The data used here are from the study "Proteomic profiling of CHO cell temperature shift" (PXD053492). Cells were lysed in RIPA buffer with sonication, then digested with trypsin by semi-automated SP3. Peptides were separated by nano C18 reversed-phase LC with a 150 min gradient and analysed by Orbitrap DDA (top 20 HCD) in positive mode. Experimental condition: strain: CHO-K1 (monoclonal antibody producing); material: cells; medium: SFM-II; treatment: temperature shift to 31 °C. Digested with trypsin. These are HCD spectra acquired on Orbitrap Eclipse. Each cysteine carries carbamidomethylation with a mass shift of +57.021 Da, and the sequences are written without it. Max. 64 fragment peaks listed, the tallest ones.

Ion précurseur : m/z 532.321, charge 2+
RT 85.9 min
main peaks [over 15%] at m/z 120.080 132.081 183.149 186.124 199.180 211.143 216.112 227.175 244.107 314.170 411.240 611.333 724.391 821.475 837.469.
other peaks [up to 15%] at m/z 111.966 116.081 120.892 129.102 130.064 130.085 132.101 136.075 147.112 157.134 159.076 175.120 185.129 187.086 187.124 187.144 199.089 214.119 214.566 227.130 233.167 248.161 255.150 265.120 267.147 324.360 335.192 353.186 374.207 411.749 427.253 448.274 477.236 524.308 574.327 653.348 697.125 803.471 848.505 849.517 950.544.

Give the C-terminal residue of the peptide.
Lysine, i.e. K.

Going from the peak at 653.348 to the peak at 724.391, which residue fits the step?
Gap 71.043: alanine (A), residue mass 71.037.

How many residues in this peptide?
9 residues.

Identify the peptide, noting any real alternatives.
LLLAEIYTK
Match confidence: firm, 99%
Alternatives: none found

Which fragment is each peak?
ion	m/z
y1	147.112
y2	248.161
y4	524.308
y5	653.348
y6	724.391
y7	837.469
y8	950.544
b2	227.175
y1-H2O	129.102
y1-NH3	130.085
a2	199.180
int. LA-CO	157.134
int. LA	185.129
int. YT	265.120
int. LAE	314.170
int. LLAE	427.253
int. AEIY	477.236
immonium Y	136.075

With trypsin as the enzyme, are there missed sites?
Zero.

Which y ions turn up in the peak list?
y1, y2, y4, y5, y6, y7 and y8.

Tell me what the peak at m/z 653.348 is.
The annotation at m/z 653.348 is y5, which stands for the last 5 residues (EIYTK), charge 1+.

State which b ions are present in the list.
b2.